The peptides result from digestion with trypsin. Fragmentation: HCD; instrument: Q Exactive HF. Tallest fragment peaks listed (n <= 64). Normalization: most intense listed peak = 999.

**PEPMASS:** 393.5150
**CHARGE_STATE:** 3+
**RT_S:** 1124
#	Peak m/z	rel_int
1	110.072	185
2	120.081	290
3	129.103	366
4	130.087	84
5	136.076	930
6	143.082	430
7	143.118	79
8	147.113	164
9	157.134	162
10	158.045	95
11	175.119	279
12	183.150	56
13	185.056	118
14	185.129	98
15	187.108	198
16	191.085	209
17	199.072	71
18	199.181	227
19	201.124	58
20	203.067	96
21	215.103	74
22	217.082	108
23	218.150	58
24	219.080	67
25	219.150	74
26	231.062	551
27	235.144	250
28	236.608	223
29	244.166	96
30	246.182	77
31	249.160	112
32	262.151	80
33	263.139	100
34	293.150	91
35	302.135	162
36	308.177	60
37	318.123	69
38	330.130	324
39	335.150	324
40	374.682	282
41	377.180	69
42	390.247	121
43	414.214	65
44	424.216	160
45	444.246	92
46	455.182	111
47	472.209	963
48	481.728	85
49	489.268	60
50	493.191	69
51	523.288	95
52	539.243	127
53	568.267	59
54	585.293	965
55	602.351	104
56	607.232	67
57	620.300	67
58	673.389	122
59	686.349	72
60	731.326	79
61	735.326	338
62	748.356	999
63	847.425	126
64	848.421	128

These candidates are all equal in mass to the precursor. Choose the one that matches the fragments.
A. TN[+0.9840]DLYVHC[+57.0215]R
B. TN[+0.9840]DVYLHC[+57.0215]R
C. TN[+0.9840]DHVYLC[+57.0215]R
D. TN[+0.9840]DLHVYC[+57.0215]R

Best fit: B
b and y ions matched in the spectrum: 9 for A, 13 for B, 7 for C and 7 for D.

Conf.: almost certain, 99%
Ion assignments: 175.119: y1 | 335.150: y2 | 472.209: y3 | 236.608: y3²⁺ | 585.293: y4 | 293.150: y4²⁺ | 748.356: y5 | 374.682: y5²⁺ | 847.425: y6 | 424.216: y6²⁺ | 481.728: y7²⁺ | 539.243: y8²⁺ | 217.082: b2 | 318.123: y2-NH3 | 455.182: y3-NH3 | 568.267: y4-NH3 | 731.326: y5-NH3 | 199.072: b2-H2O | 187.108: internal DV-CO | 203.067: internal N[+0.9840]D-CO | 215.103: internal DV | 231.062: internal N[+0.9840]D | 235.144: internal VY-CO | 263.139: internal VY | 330.130: internal N[+0.9840]DV | 414.214: internal YLH | 493.191: internal N[+0.9840]DVY | 110.072: H immonium | 136.076: Y immonium | 848.421: y6 iso1